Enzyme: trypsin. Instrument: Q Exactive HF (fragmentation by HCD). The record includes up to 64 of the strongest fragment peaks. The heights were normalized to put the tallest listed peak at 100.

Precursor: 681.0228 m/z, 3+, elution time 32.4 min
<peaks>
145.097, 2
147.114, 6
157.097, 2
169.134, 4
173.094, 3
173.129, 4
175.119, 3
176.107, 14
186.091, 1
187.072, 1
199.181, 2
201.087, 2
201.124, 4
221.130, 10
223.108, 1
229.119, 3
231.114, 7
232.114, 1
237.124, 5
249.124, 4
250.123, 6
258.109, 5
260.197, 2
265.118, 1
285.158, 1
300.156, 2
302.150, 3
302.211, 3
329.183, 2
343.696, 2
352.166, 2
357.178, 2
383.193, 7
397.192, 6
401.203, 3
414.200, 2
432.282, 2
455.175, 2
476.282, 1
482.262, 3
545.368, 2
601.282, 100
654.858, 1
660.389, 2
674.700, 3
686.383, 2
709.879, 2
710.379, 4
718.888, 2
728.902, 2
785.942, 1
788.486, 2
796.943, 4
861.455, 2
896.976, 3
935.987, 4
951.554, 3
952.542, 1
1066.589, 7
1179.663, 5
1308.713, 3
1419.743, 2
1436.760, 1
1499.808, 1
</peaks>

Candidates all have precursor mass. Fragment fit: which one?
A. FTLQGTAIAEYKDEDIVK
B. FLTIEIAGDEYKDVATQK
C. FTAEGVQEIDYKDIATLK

It is C, FTAEGVQEIDYKDIATLK.

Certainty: 99%
Peak annotations: 147.114 is y1+; 221.130 is a2+; 231.114 is b2-H2O+; 249.124 is b2+; 258.109 is int AEG; 260.197 is y2+; 285.158 is int GVQ; 300.156 is int DIA; 302.150 is b3-H2O+; 357.178 is int VQE; 401.203 is int DIAT; 414.200 is int EGVQ; 432.282 is y4+; 476.282 is y8++; 545.368 is y5+; 654.858 is y11++; 660.389 is y6+; 709.879 is y12-H2O++; 710.379 is y12-NH3++; 718.888 is y12++; 788.486 is y7+; 796.943 is y14++; 861.455 is y15++; 896.976 is y16++; 951.554 is y8+; 1066.589 is y9+; 1179.663 is y10+; 1308.713 is y11+; 1419.743 is y12-NH3+; 1436.760 is y12+